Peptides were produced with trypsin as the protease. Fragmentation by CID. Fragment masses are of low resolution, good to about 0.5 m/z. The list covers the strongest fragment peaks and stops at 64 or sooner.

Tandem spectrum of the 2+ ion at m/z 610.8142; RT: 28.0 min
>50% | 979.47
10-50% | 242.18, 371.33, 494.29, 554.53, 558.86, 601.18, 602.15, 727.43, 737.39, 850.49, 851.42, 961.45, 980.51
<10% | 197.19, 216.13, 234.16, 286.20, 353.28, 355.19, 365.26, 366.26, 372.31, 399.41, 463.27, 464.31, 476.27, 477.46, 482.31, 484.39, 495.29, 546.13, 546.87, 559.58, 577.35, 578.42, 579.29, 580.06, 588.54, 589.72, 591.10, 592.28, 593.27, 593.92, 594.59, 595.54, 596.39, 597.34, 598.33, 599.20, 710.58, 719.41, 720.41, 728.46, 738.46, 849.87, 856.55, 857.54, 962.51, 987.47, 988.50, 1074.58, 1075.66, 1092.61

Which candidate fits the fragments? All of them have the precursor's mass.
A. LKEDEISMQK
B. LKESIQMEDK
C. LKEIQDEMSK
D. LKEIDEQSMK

C = LKEIQDEMSK. Tally of matched b and y ions: 7 for A, 7 for B, 14 for C and 12 for D.

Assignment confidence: 0.99
Ion assignments: 234.16 is y2, 242.18 is b2, 353.28 is b3-H2O, 365.26 is y3, 366.26 is y3 13C, 371.33 is b3, 372.31 is b3 13C, 476.27 is y4-H2O, 477.46 is y4-H2O 13C, 484.39 is b4, 494.29 is y4, 495.29 is y4 13C, 554.53 is y9++, 592.28 is y5-NH3, 595.54 is b5-NH3, 602.15 is prec-H2O++, 719.41 is y6-H2O, 720.41 is y6-NH3, 727.43 is b6, 728.46 is b6 13C, 737.39 is y6, 738.46 is y6 13C, 850.49 is y7, 851.42 is y7 13C, 856.55 is b7, 857.54 is b7 13C, 961.45 is y8-H2O, 979.47 is y8, 980.51 is y8 13C, 987.47 is b8, 988.50 is b8 13C, 1074.58 is b9, 1075.66 is b9 13C